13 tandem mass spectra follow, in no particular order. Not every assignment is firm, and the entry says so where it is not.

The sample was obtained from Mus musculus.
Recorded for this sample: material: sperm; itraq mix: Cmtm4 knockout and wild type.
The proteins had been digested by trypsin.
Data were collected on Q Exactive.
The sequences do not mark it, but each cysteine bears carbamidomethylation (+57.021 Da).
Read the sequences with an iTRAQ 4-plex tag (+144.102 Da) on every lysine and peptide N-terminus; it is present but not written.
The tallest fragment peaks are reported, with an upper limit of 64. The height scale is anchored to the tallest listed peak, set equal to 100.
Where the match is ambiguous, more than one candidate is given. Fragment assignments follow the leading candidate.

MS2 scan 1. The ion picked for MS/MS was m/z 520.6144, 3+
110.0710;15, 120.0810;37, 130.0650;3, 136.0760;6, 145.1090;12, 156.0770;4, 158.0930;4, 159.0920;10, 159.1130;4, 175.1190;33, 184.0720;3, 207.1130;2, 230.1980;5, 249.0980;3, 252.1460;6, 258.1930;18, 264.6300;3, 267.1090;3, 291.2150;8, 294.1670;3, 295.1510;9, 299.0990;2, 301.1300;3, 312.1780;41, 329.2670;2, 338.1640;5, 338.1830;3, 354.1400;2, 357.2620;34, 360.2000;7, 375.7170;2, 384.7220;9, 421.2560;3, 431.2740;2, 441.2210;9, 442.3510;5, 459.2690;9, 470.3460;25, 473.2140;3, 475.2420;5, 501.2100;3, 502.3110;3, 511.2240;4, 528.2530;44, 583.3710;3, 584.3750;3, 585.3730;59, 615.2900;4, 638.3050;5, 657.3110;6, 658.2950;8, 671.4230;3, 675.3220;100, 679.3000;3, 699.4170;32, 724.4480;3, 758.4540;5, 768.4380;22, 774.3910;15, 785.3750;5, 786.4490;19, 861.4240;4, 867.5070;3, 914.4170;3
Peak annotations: 675.3220 [y5], 585.3730 [b4], 528.2530 [y4], 312.1780 [y2], 120.0810 [F immonium], 357.2620 [b2], 175.1190 [y1], 699.4170 [b5], 470.3460 [b3], 768.4380 [b6-H2O], 786.4490 [b6], 258.1930 [b1], 774.3910 [y6], 110.0710 [H immonium], 145.1090 [intact tag], 295.1510 [y2-NH3], 441.2210 [y3], 658.2950 [y5-NH3], 657.3110 [y5-H2O], 442.3510 [a3], 758.4540 [a6], 338.1640 [y5++], 230.1980 [a1], 158.0930 [y1-NH3], 861.4240 [y7], 511.2240 [y4-NH3], 501.2100 [internal FSEH], 671.4230 [a5], 267.1090 [internal EH], 294.1670 [y2-H2O], 264.6300 [y4++], 867.5070 [b7-H2O], 249.0980 [internal EH-H2O], 354.1400 [internal SEH], 329.2670 [a2]
Proposed peptide: IVLDNSVFSEHR, 99%
Chemical formula: C66[13C]3H110N19[15N]O21 | Precursor neutral mass: 1558.821 Da

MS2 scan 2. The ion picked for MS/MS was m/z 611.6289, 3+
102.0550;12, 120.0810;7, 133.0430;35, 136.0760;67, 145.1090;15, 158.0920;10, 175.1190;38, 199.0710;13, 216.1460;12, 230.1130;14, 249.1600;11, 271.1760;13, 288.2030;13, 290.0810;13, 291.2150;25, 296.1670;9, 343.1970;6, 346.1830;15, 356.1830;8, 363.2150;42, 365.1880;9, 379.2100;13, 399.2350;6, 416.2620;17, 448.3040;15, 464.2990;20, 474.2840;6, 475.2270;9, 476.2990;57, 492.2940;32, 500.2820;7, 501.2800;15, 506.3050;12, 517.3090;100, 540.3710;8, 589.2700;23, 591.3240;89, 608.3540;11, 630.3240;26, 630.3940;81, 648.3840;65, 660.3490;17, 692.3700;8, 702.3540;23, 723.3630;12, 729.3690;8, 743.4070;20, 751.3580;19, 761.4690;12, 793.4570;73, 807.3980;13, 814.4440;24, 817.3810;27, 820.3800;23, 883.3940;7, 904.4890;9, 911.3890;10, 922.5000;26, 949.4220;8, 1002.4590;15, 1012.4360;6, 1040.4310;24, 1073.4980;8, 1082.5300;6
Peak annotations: 517.3090 [y4], 591.3240 [b4], 630.3940 [y5], 793.4570 [y6], 136.0760 [Y immonium], 476.2990 [b3], 363.2150 [b2], 175.1190 [y1], 133.0430 [C(cam) immonium], 922.5000 [y7], 1040.4310 [b7], 751.3580 [b5], 416.2620 [y3], 448.3040 [a3], 145.1090 [intact tag], 230.1130 [internal TQ], 271.1760 [y2-NH3], 288.2030 [y2], 290.0810 [internal CE], 102.0550 [E immonium], 216.1460 [b1], 723.3630 [a5], 911.3890 [b6], 158.0920 [y1-NH3], 904.4890 [y7-H2O], 500.2820 [y4-NH3], 883.3940 [a6], 120.0810 [F immonium], 1082.5300 [y8], 399.2350 [y3-NH3], 1012.4360 [a7], 343.1970 [internal ITQ]
Proposed peptide: AFLDCCEYITQLR, 99%
Chemical formula: C77[13C]3H125N20[15N]O24S2 | From protein: Complement C3 (C3, Q2UVX4) | Precursor neutral mass: 1831.865 Da

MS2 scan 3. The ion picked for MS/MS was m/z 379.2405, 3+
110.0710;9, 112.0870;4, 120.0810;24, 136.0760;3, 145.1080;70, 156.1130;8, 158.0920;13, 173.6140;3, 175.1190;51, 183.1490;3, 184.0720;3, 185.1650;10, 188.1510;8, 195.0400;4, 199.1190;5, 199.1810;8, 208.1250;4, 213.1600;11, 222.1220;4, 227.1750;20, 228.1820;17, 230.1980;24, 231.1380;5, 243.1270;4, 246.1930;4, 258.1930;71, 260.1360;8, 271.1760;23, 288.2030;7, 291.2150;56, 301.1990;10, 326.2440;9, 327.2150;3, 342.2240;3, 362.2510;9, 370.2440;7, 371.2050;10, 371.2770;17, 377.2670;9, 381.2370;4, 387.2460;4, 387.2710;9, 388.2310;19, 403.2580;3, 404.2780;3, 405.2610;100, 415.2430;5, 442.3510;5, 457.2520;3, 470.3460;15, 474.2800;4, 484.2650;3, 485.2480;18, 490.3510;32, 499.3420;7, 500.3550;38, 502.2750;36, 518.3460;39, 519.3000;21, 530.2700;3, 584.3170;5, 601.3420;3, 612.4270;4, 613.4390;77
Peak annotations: 405.2610 [b2], 258.1930 [b1], 145.1080 [intact tag], 291.2150 [y1], 518.3460 [b3], 502.2750 [y3-NH3], 490.3510 [a3], 230.1980 [a1], 120.0810 [F immonium], 519.3000 [y3], 388.2310 [y2-NH3], 213.1600 [internal LV], 185.1650 [internal LV-CO], 377.2670 [a2], 387.2460 [y2-H2O], 601.3420 [y4-NH3]
Proposed peptide: LFLVNNK, 75%
Precursor neutral mass: 1134.700 Da

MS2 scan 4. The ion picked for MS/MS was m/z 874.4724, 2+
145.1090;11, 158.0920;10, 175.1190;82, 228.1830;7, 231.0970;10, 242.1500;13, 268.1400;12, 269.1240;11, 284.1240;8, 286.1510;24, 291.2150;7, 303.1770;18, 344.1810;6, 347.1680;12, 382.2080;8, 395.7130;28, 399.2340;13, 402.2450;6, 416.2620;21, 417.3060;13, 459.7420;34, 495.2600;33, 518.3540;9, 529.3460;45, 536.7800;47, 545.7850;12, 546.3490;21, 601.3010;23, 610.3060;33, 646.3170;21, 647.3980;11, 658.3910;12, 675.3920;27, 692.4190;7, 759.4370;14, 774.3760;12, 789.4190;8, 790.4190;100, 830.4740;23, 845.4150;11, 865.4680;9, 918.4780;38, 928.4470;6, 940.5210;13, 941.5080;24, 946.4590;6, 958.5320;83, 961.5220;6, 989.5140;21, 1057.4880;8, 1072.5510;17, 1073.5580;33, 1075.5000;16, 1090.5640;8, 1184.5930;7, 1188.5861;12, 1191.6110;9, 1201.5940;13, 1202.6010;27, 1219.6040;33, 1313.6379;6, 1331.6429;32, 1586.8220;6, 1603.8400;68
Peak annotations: 790.4190 [b4], 958.5320 [y8], 175.1190 [y1], 536.7800 [b7-H2O++], 529.3460 [y4], 918.4780 [b5], 1219.6040 [b8], 495.2600 [b6++], 610.3060 [b8++], 1073.5580 [y9], 1331.6429 [y11], 675.3920 [b3], 1202.6010 [y10], 941.5080 [y8-NH3], 286.1510 [y2-NH3], 601.3010 [b8-H2O++], 830.4740 [y7], 546.3490 [b2], 416.2620 [y3], 989.5140 [b6], 303.1770 [y2], 1072.5510 [b7-H2O], 759.4370 [y6], 417.3060 [b1], 399.2340 [y3-NH3], 940.5210 [y8-H2O], 242.1500 [internal LQ], 1201.5940 [b8-H2O], 545.7850 [b7++], 658.3910 [y5], 145.1090 [intact tag], 647.3980 [a3], 231.0970 [internal TE], 158.0920 [y1-NH3], 865.4680 [parent-H2O++], 1191.6110 [a8], 518.3540 [a2], 1090.5640 [b7], 1184.5930 [y10-H2O], 1313.6379 [y11-H2O], 344.1810 [internal TEI], 961.5220 [a6]
Proposed peptide: KEEDQATEILQR, 99%
Chemical formula: C68[13C]6H126N20[15N]2O26 | From protein: Solute carrier family 2, facilitated glucose transporter member 3 (Slc2a3, P32037) | Precursor neutral mass: 1746.930 Da

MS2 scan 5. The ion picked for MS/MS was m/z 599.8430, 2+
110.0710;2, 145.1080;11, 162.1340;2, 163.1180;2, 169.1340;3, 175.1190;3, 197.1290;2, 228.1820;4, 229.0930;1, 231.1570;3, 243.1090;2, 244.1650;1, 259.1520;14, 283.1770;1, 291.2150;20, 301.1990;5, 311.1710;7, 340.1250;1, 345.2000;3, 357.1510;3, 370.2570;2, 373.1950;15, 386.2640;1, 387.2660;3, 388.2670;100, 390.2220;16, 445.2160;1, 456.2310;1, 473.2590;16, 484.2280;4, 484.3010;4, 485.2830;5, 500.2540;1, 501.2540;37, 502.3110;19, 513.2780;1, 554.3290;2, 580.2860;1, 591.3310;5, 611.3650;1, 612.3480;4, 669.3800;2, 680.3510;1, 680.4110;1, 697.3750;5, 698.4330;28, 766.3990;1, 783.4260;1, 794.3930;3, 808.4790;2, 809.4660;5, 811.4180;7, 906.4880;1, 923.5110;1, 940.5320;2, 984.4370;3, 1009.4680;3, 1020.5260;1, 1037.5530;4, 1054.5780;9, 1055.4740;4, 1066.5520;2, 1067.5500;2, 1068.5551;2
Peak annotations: 388.2670 [y2], 501.2540 [b3], 698.4330 [y5], 291.2150 [y1], 502.3110 [y3], 473.2590 [a3], 373.1950 [b2], 259.1520 [b1], 145.1080 [intact tag], 311.1710 [internal PVN], 811.4180 [b6], 485.2830 [y3-NH3], 591.3310 [parent-NH3++], 809.4660 [y6-NH3], 697.3750 [b5], 484.2280 [b3-NH3], 484.3010 [y3-H2O], 231.1570 [a1], 345.2000 [a2], 794.3930 [b6-NH3], 169.1340 [internal PV-CO], 197.1290 [internal PV], 370.2570 [y2-H2O], 243.1090 [internal NQ], 940.5320 [y7], 669.3800 [a5], 680.3510 [b5-NH3], 783.4260 [a6], 923.5110 [y7-NH3]
Proposed peptide: NNQPVNPK, 99%
Chemical formula: C46[13C]6H87N15[15N]2O15 | From protein: GPI inositol-deacylase (Pgap1, Q3UUQ7) | Precursor neutral mass: 1197.671 Da

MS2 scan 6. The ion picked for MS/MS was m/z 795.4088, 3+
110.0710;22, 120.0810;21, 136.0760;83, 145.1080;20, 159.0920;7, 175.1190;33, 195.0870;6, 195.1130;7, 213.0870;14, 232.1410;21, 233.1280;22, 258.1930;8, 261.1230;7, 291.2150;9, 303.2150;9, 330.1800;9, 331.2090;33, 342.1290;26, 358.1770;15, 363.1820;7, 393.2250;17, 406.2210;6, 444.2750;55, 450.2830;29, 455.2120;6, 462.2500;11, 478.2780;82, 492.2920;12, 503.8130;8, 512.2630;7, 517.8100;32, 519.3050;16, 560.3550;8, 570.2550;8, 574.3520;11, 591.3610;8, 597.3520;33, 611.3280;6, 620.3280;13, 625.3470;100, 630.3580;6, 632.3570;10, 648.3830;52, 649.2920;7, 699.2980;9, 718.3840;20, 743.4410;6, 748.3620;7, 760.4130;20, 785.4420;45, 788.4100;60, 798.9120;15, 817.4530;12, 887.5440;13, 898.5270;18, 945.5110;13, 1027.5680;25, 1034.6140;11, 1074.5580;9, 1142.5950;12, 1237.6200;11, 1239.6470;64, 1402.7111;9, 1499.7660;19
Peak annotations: 625.3470 [b4], 136.0760 [Y immonium], 478.2780 [b3], 1239.6470 [y11], 788.4100 [b5], 648.3830 [y6], 785.4420 [y7], 597.3520 [a4], 175.1190 [y1], 331.2090 [b2], 450.2830 [a3], 342.1290 [internal PDE], 1027.5680 [y9], 110.0710 [H immonium], 233.1280 [internal YP-CO], 120.0810 [F immonium], 232.1410 [b1], 145.1080 [intact tag], 760.4130 [a5], 1499.7660 [y13], 898.5270 [y8], 393.2250 [y7++], 798.9120 [y14++], 358.1770 [internal YPP], 213.0870 [internal PD], 620.3280 [y11++], 492.2920 [y4], 1142.5950 [y10], 1402.7111 [y12], 303.2150 [a2], 699.2980 [internal PPYPDE], 591.3610 [y5], 570.2550 [internal PPYPD], 649.2920 [internal PDEIHG], 261.1230 [internal YP], 195.1130 [internal PP], 195.0870 [internal HG], 455.2120 [internal PDEI], 611.3280 [y11-H2O++]
Proposed peptide: SVFFYPPYPDEIHGVFAVR, 99%
Chemical formula: C114[13C]3H162N25[15N]O28 | From protein: Arylsulfatase A (Arsa, P50428) | Precursor neutral mass: 2383.205 Da

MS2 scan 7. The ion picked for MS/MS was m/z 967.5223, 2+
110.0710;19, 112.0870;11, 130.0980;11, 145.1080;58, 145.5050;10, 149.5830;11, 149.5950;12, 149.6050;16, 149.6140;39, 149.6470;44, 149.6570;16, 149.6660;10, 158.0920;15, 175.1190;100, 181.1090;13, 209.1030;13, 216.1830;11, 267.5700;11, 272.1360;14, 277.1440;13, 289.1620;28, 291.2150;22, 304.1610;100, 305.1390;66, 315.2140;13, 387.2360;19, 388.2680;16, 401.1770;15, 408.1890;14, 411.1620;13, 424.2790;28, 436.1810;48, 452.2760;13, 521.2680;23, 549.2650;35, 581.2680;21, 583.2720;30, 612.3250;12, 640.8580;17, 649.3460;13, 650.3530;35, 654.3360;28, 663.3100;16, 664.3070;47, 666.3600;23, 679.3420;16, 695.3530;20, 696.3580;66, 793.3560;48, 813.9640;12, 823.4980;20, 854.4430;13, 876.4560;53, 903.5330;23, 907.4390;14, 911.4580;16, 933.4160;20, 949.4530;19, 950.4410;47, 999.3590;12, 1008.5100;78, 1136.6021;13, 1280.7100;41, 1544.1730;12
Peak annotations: 175.1190 [y1], 1008.5100 [y10], 145.1080 [intact tag], 1280.7100 [y11], 424.2790 [a3], 654.3360 [b5], 666.3600 [y6], 110.0710 [H immonium], 640.8580 [y11++], 911.4580 [y9], 158.0920 [y1-NH3], 854.4430 [y8], 315.2140 [b2], 452.2760 [b3], 411.1620 [internal AHSD], 612.3250 [internal HSDK], 216.1830 [a1], 112.0870 [R-NH3 immonium]
Proposed peptide: VAHSDKPGSTSAVSFR, 99%
Chemical formula: C78[13C]6H136N24[15N]2O26 | From protein: Vesicle-associated membrane protein-associated protein A (Vapa, Q9WV55) | Precursor neutral mass: 1933.030 Da

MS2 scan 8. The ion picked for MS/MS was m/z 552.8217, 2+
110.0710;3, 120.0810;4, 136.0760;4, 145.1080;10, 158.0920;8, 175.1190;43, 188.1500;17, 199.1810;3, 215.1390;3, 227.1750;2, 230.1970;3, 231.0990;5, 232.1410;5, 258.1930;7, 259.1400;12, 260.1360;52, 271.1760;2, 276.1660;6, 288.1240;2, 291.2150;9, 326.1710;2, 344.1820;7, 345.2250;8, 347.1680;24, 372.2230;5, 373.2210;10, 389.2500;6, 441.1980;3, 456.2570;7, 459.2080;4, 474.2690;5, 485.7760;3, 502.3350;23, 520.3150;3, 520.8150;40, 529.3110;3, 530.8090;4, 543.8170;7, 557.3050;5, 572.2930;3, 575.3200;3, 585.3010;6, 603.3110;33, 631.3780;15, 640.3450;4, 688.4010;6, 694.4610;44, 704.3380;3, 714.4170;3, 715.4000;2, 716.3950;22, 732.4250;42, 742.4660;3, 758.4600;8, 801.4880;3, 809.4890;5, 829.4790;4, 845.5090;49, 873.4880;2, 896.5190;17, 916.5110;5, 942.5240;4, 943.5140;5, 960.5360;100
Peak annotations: 260.1360 [b1], 845.5090 [y7], 175.1190 [y1], 732.4250 [y6], 603.3110 [b4], 502.3350 [y4], 716.3950 [b5], 631.3780 [y5], 259.1400 [y2-NH3], 373.2210 [b2], 145.1080 [intact tag], 158.0920 [y1-NH3], 345.2250 [a2], 456.2570 [b3-H2O], 543.8170 [parent-H2O++], 344.1820 [internal ITE], 585.3010 [b4-H2O], 389.2500 [y3], 276.1660 [y2], 688.4010 [a5], 474.2690 [b3], 372.2230 [y3-NH3], 231.0990 [internal TE], 232.1410 [a1], 829.4790 [b6], 801.4880 [a6], 714.4170 [y6-H2O], 575.3200 [a4], 199.1810 [internal LL-CO], 215.1390 [internal IT], 715.4000 [y6-NH3], 227.1750 [internal LL], 326.1710 [internal ITE-H2O]
Proposed peptide: DITELLTR, 99%
Chemical formula: C45[13C]3H85N12[15N]O16 | From protein: Actin-related protein T2 (Actrt2, Q9D9L5) | Precursor neutral mass: 1103.629 Da

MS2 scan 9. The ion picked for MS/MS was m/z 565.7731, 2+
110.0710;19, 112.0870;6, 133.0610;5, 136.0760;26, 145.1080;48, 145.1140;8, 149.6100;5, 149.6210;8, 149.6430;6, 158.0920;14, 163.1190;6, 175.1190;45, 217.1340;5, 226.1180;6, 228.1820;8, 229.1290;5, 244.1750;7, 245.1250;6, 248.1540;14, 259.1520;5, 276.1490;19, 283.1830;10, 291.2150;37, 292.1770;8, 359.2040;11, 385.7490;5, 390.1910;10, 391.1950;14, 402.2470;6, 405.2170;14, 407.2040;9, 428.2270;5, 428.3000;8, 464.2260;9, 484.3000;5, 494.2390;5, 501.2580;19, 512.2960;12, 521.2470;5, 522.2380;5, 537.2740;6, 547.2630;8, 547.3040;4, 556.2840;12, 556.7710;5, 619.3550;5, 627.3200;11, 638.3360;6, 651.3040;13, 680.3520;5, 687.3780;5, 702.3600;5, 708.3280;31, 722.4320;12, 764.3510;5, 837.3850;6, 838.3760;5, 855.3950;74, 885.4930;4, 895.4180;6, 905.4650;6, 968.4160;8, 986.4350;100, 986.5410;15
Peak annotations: 855.3950 [y9], 145.1080 [intact tag], 175.1190 [y1], 708.3280 [y8], 276.1490 [b1], 248.1540 [a1], 158.0920 [y1-NH3], 651.3040 [y7], 245.1250 [y2-NH3], 837.3850 [y9-H2O], 112.0870 [R-NH3 immonium], 764.3510 [b7-H2O], 556.7710 [parent-H2O++], 838.3760 [y9-NH3]
Proposed peptide: MFGGSGTSSR, 90%
Chemical formula: C43[13C]3H75N14[15N]O16S | From protein: Vimentin (Vim, P20152) | Precursor neutral mass: 1129.532 Da

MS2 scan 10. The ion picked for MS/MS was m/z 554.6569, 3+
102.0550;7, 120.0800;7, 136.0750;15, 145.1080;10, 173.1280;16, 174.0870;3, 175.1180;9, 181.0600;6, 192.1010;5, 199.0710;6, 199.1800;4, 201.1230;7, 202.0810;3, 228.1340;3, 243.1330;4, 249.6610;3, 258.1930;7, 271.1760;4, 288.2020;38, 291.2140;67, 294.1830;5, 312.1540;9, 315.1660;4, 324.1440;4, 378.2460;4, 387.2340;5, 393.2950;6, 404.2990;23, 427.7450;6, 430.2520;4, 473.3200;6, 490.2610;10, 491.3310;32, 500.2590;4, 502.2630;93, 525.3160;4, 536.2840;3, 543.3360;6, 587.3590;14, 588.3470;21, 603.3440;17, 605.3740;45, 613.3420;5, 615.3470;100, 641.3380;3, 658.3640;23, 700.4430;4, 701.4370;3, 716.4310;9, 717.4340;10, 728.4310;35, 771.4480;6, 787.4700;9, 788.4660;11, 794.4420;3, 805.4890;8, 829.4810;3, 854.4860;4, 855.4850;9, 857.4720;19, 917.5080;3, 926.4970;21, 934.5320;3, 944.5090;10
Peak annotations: 615.3470 [b4], 502.2630 [b3], 291.2140 [y1], 605.3740 [y4], 728.4310 [b5], 491.3310 [y3], 404.2990 [y2], 926.4970 [b7-H2O], 588.3470 [y4-NH3], 857.4720 [b6], 173.1280 [internal SI-CO], 587.3590 [y4-H2O], 788.4660 [y6-NH3], 944.5090 [b7], 145.1080 [intact tag], 805.4890 [y6], 102.0550 [E immonium], 258.1930 [b1], 201.1230 [internal SI], 473.3200 [y3-H2O], 387.2340 [b2], 294.1830 [y4-H2O++], 700.4430 [y5-H2O], 243.1330 [internal LE], 315.1660 [internal SIN], 934.5320 [y7], 174.0870 [internal NS-CO], 202.0810 [internal NS], 228.1340 [internal IN], 917.5080 [y7-NH3], 701.4370 [y5-NH3], 829.4810 [a6]
Proposed peptide: LEDILESINSIK, 99%
Chemical formula: C68[13C]6H128N16[15N]2O24 | From protein: Transmembrane emp24 domain-containing protein 5 (Tmed5, Q9CXE7) | Precursor neutral mass: 1660.949 Da

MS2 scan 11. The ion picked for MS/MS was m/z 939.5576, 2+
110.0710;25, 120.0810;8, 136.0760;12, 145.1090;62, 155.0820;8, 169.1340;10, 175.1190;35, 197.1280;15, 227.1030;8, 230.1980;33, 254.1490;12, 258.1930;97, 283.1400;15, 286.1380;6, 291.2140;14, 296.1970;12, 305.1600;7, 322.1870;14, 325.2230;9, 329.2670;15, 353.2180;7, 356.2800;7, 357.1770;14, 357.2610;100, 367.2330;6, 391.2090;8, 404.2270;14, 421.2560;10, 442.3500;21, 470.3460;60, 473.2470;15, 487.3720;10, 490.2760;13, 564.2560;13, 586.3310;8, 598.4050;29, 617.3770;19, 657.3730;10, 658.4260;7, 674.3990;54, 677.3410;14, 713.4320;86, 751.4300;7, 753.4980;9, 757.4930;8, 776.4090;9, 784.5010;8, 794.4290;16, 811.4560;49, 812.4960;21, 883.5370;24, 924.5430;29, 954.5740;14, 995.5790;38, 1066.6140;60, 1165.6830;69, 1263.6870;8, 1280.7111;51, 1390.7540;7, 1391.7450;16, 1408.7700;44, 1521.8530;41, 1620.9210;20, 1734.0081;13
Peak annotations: 357.2610 [b2], 258.1930 [b1], 713.4320 [b5], 1165.6830 [y11], 145.1090 [intact tag], 470.3460 [b3], 1066.6140 [y10], 674.3990 [y6], 1280.7111 [y12], 811.4560 [y7], 1408.7700 [y13], 1521.8530 [y14], 995.5790 [y9], 175.1190 [y1], 230.1980 [a1], 924.5430 [y8], 598.4050 [b4], 110.0710 [H immonium], 883.5370 [b7], 812.4960 [b6], 442.3500 [a3], 1620.9210 [y15], 617.3770 [y5], 1391.7450 [y13-NH3], 794.4290 [y7-NH3], 329.2670 [a2], 197.1280 [internal PV], 404.2270 [y3-NH3], 322.1870 [y2], 357.1770 [internal LQD], 954.5740 [b8], 296.1970 [internal PVV], 254.1490 [internal GPV], 421.2560 [y3], 657.3730 [y6-NH3], 169.1340 [internal PV-CO], 120.0810 [F immonium], 391.2090 [internal HGPV], 1263.6870 [y12-NH3], 784.5010 [a6], 155.0820 [internal GP], 305.1600 [y2-NH3], 353.2180 [internal GPVV], 1390.7540 [y13-H2O], 286.1380 [internal DVA]
Proposed peptide: LVLQDVAALHGPVVFR, 99%
Chemical formula: C85[13C]3H144N23[15N]O21 | From protein: L-amino-acid oxidase (Il4i1, O09046) | Precursor neutral mass: 1877.101 Da

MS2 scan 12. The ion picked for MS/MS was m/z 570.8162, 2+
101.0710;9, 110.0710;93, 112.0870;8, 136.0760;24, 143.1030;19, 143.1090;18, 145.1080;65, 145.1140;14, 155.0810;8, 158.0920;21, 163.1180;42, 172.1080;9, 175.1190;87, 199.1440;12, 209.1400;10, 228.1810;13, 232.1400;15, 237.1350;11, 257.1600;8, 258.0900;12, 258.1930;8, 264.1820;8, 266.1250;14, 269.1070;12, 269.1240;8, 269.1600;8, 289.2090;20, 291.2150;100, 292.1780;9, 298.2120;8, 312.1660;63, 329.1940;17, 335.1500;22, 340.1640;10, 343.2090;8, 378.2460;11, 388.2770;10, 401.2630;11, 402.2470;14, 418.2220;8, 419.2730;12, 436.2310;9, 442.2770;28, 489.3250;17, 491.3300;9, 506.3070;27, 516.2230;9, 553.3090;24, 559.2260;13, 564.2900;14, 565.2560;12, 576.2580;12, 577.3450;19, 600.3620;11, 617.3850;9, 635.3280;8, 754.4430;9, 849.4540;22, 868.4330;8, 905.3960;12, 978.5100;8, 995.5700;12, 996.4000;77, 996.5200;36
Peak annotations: 291.2150 [y1], 145.1080 [intact tag], 506.3070 [y3], 849.4540 [y7], 577.3450 [y4], 402.2470 [y2-NH3], 564.2900 [b4], 419.2730 [y2], 401.2630 [y2-H2O], 101.0710 [Q immonium], 292.1780 [b1], 436.2310 [b3], 635.3280 [b5], 264.1820 [a1], 418.2220 [b3-H2O]
Proposed peptide: FGSQASQK, 99%
Chemical formula: C44[13C]6H81N13[15N]2O15 | From protein: ADP-ribosylation factor GTPase-activating protein 1 (Arfgap1, Q9EPJ9) | Precursor neutral mass: 1139.618 Da

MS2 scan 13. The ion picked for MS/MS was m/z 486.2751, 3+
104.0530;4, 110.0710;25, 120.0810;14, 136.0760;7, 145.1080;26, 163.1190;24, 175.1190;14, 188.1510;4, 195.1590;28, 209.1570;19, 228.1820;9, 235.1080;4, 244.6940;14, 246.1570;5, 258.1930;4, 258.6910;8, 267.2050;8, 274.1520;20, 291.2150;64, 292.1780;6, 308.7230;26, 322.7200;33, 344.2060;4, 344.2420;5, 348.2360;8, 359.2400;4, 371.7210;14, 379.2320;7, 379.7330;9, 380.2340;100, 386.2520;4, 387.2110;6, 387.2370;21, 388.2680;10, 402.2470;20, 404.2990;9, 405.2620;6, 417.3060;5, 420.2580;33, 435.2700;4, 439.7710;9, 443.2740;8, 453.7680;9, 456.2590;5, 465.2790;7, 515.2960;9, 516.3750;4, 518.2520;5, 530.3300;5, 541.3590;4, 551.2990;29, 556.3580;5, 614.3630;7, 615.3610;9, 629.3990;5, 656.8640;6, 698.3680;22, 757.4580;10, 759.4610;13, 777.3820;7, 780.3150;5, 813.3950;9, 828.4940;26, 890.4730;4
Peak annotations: 380.2340 [b4++], 291.2150 [y1], 420.2580 [y2], 322.7200 [b3++], 551.2990 [y3], 145.1080 [intact tag], 698.3680 [y4], 402.2470 [y2-H2O], 209.1570 [b1++], 120.0810 [F immonium], 371.7210 [b4-NH3++], 759.4610 [b4], 453.7680 [b5++], 813.3950 [y5], 258.6910 [b2++], 417.3060 [b1], 104.0530 [M immonium], 516.3750 [b2]
Proposed peptide: KVQDFMEK, 99%
Chemical formula: C57[13C]9H109N14[15N]3O17S | From protein: Phospholipase B-like 1 (Plbd1, Q8VCI0) | Precursor neutral mass: 1455.803 Da